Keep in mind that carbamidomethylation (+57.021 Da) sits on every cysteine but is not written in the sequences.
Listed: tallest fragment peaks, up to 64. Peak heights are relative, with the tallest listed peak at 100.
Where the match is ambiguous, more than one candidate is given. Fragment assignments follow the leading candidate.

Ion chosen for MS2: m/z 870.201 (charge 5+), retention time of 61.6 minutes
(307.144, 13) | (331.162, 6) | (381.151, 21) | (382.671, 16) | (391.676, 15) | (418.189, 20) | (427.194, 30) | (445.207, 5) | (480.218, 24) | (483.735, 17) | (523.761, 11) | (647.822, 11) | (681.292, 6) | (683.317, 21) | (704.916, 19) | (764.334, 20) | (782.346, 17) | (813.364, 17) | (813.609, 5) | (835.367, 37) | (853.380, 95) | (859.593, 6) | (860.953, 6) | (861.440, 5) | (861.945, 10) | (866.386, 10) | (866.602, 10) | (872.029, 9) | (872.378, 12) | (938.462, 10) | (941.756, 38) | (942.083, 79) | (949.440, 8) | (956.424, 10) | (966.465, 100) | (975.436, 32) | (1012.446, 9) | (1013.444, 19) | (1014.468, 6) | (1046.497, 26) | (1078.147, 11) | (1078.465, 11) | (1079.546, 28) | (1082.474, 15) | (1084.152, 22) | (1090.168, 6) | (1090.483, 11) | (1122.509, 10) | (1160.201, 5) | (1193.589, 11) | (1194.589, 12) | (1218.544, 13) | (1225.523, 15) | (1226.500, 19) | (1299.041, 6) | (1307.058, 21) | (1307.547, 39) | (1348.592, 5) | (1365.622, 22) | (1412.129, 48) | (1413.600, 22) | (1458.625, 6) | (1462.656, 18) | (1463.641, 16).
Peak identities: 307.144: y2+ | 1046.497: y8+ | 523.761: y8++ | 1218.544: y10+ | 1365.622: y11+ | 683.317: y11++ | 956.424: y16++ | 1013.444: y17++ | 1225.523: y21++ | 1307.058: y22++ | 1412.129: y24++ | 941.756: y24+++ | 1462.656: y25++ | 975.436: y25+++ | 381.151: b3+ | 480.218: b4+ | 681.292: b6+ | 782.346: b7+ | 391.676: b7++ | 853.380: b8+ | 427.194: b8++ | 966.465: b9+ | 483.735: b9++ | 1079.546: b10+ | 1193.589: b11+ | 647.822: b12++ | 1348.592: y11-NH3+ | 1463.641: y12-NH3+ | 764.334: b7-H2O+ | 382.671: b7-H2O++ | 835.367: b8-H2O+ | 418.189: b8-H2O++ | 949.440: b9-NH3+ | 866.386: precursor-H2O^5 | 866.602: precursor-NH3^5 | 331.162: int. TQT | 445.207: int. NTQT | 942.083: y24+++ iso1 | 1194.589: b11+ iso1
Call: DHQVSNTALLNTQTPIYGTEHNSENTDFGDSGRLYYCK with an M+1 precursor
Estimated confidence: very likely
Mods: only the fixed ones | Chemical formula: C185H277N53O67S | Calculated mass: 4344.9618 Da | Matched intensity: 76% | Residues the ladder does not order: D1-Q3, S5-N6, P15-I16, G18-H21, S23-D27, G29-D30, S31-Y36, C37-K38

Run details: The sample was obtained from Homo sapiens. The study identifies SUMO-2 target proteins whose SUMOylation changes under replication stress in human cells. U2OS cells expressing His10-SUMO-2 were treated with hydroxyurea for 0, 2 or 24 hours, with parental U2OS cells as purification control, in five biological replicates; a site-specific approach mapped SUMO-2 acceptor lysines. Experimental condition: strain: U2OS; treatment: hydroxyurea; time: 2 h; extract: His10-SUMO-2 conjugate purification (denaturing). Digestion of the proteins employed trypsin. How were the ions fragmented? By HCD.